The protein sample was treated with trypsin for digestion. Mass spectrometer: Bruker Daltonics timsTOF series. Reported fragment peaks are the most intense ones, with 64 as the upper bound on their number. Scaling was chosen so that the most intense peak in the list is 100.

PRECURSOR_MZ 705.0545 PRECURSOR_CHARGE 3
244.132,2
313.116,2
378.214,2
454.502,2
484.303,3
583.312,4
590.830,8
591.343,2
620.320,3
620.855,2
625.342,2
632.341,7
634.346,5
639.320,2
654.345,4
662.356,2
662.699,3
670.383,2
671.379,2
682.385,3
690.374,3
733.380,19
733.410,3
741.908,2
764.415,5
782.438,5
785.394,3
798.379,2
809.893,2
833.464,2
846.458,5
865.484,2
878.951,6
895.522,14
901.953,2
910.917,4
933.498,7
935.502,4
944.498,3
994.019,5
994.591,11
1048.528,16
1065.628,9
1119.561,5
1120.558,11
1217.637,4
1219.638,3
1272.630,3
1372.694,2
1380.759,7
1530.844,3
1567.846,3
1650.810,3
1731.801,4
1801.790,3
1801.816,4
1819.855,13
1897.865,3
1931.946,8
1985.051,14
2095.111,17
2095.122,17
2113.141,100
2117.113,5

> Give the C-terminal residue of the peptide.
It is arginine (R).

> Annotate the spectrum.
632.341 y5 | 733.380 y6 +T | 846.458 y7 +I | 933.498 y8 +S | 1048.528 y9 +D | 1119.561 y10 +A | 1530.844 y14 | 944.498 y17²⁺ +ELD | 1985.051 y18 +P | 662.356 y18³⁺ | 583.312 b5 | 654.345 b6 +A | 782.438 b7 +K | 895.522 b8 +L | 994.591 b9 +V | 1065.628 b10 +A | 590.830 b11²⁺ +D | 634.346 b12²⁺ +S | 1380.759 b13 +I | 935.502 y17-H2O²⁺ | 625.342 b12-H2O²⁺ | 2113.141 parent

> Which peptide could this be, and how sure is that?
KPELDAKLVADSITSQLER, probability 0.99